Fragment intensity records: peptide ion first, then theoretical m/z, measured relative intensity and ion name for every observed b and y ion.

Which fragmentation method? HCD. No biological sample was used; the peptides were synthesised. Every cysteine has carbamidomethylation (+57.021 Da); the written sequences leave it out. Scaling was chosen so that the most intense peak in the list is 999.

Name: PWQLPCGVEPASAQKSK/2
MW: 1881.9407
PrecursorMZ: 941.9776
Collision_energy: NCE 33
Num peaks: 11
147.113 65 y1
234.145 77 y2
284.139 624 b2
412.198 999 b3
525.282 119 b4
648.367 84 y6
816.457 370 y8
945.500 83 y9
1261.620 120 y12
1358.673 627 y13
1471.757 91 y14

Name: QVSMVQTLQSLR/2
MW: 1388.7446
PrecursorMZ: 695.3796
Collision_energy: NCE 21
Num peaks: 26
175.119 121 y1
228.134 483 b2
288.203 62 y2
315.166 83 b3
375.235 288 y3
423.246 24 y7++
446.207 120 b4
472.780 63 y8++
503.294 347 y4
538.300 38 y9++
545.275 197 b5
581.816 107 y10++
616.378 222 y5
631.350 27 y11++
673.334 87 b6
717.425 501 y6
774.381 36 b7
845.484 999 y7
887.466 60 b8
944.552 417 y8
1015.524 65 b9
1075.593 126 y9
1102.556 10 b10
1162.625 865 y10
1215.640 20 b11
1261.693 9 y11

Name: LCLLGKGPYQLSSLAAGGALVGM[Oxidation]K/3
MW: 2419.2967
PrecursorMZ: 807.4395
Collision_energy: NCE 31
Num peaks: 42
147.113 77 y1
147.578 15 y2++
274.122 945 b2
294.148 109 y2
351.170 557 y3
387.206 787 b3
445.742 18 y10++
450.238 279 y4
500.290 243 b4
501.776 22 b9++
502.284 28 y11++
557.312 92 b5
563.322 162 y5
565.805 424 b10++
622.347 527 b11++
634.359 95 y6
665.863 86 b12++
685.407 199 b6
691.381 572 y7
709.379 72 b13++
709.887 55 y15++
742.428 65 b7
748.402 999 y8
765.921 48 b14++
801.440 106 b15++
819.439 863 y9
836.958 42 b16++
890.476 814 y10
893.980 32 b18++
961.014 74 y20++
1002.544 99 b9
1003.560 195 y11
1017.556 102 y21++
1074.098 81 y22++
1090.593 164 y12
1130.603 167 b10
1177.625 141 y13
1243.687 117 b11
1290.709 44 y14
1330.719 28 b12
1417.751 24 b13
1418.767 41 y15

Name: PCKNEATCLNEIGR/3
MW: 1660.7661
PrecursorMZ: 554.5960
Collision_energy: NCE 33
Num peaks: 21
175.119 391 y1
232.140 169 y2
258.091 103 b2
315.139 47 b5++
345.224 264 y3
350.658 84 b6++
401.182 80 b7++
474.267 262 y4
481.197 121 b8++
481.740 21 y8++
500.229 31 b4
517.258 58 y9++
588.310 999 y5
700.308 103 b6
701.394 388 y6
782.864 49 y13++
801.356 51 b7
861.425 266 y7
961.387 43 b8
962.472 142 y8
1033.510 32 y9

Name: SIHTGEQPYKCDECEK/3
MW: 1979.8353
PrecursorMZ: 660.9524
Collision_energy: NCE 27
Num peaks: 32
147.113 61 y1
201.123 57 b2
276.155 31 y2
313.151 9 b6++
338.182 212 b3
377.180 18 b7++
420.647 10 y6++
425.706 17 b8++
436.186 57 y3
439.230 71 b4
484.694 63 y7++
507.238 9 b9++
565.229 77 y4
614.752 203 y9++
625.294 67 b6
651.301 17 b11++
678.782 68 y10++
680.256 38 y5
708.814 78 b12++
743.303 16 y11++
753.353 135 b7
771.814 433 y12++
773.336 18 b13++
822.337 999 y13++
840.286 188 y6
853.351 16 b14++
890.867 721 y14++
917.872 43 b15++
968.381 120 y7
1013.469 66 b9
1131.445 34 y8
1228.497 88 y9

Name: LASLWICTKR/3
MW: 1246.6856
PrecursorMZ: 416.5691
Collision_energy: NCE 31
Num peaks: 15
175.119 195 y1
185.128 228 b2
282.650 11 y4++
303.214 40 y2
339.192 74 y5++
404.262 124 y3
432.231 369 y6++
488.773 108 y7++
532.289 148 y8++
564.292 907 y4
567.808 88 y9++
571.324 9 b5
677.376 999 y5
863.456 850 y6
976.540 67 y7

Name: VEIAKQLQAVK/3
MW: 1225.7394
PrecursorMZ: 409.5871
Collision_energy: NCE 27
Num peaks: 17
147.113 219 y1
229.118 550 b2
246.181 80 y2
317.218 106 y3
342.202 23 b3
407.761 379 y7++
443.279 663 y8++
445.277 89 y4
455.771 12 b8++
499.821 999 y9++
558.361 180 y5
564.343 696 y10++
669.393 112 b6
686.420 358 y6
814.515 221 y7
885.552 195 y8
981.573 25 b9